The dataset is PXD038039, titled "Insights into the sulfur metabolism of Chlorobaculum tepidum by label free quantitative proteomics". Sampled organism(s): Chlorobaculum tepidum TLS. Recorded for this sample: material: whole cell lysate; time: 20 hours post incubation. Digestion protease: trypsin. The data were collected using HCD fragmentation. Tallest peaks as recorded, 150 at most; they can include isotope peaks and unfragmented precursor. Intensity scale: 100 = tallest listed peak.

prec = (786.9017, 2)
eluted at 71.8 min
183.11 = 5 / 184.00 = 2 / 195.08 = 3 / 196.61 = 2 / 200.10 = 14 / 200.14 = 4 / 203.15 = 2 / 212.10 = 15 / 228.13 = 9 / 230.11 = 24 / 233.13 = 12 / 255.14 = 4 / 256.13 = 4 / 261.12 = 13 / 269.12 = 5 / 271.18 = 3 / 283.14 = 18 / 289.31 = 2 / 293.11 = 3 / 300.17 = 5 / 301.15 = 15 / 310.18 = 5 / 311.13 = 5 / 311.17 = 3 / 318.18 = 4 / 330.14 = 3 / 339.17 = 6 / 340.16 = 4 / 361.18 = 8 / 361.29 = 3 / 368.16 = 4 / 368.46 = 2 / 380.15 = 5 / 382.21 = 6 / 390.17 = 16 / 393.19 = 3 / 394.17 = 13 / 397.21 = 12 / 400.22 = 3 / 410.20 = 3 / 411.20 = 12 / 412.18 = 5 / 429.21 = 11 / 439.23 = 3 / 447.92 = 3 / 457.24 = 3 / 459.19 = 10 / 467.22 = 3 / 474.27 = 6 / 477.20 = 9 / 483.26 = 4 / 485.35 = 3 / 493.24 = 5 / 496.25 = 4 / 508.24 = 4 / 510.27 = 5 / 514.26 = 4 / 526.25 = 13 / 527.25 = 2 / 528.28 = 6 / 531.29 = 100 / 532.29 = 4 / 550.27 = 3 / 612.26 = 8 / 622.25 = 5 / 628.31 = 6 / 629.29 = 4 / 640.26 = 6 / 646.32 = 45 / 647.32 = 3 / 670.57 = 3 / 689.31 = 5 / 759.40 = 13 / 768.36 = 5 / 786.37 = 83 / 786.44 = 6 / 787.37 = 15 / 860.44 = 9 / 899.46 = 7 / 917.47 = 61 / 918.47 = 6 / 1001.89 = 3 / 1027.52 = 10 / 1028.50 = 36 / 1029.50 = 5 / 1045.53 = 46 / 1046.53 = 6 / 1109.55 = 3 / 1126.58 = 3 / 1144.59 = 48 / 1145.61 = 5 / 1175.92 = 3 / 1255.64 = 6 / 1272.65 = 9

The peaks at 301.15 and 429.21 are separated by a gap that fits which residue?
A gap of 128.06 fits glutamine (Q), residue mass 128.06.

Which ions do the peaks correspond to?
200.10 b3, 200.14 internal QV-CO, 212.10 internal TQ-H2O, 228.13 internal QV, 230.11 internal TQ, 283.14 b4-H2O, 301.15 b4, 361.18 y3, 400.22 internal ATQV, 411.20 b5-H2O, 412.18 b5-NH3, 429.21 b5, 457.24 y4-NH3, 474.27 y4, 510.27 b6-H2O, 514.26 y5-NH3, 528.28 b6, 531.29 y5, 532.29 y5 M+1, 628.31 y6-H2O, 629.29 y6-NH3, 646.32 y6, 647.32 y6 M+1, 759.40 y7, 860.44 y8, 899.46 y9-H2O, 917.47 y9, 918.47 y9 M+1, 1027.52 y10-H2O, 1028.50 y10-NH3, 1029.50 y10-NH3 M+1, 1045.53 y10, 1046.53 y10 M+1, 1126.58 y11-H2O, 1144.59 y11, 1145.61 y11 M+1, 1255.64 y12-NH3, 1272.65 y12

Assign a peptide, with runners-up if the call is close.
AGATQVQGTIN[+0.9840]GIGER
Confidence: 99%
Not ruled out: none found

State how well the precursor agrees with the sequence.
Taking 786.9025 as the calculated m/z, the error equals -1.0 ppm.

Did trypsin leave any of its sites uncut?
It has none.

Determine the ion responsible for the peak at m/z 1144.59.
The identity of the m/z 1144.59 peak is y11: the last 11 residues (VQGTINGIGER), charge 1+.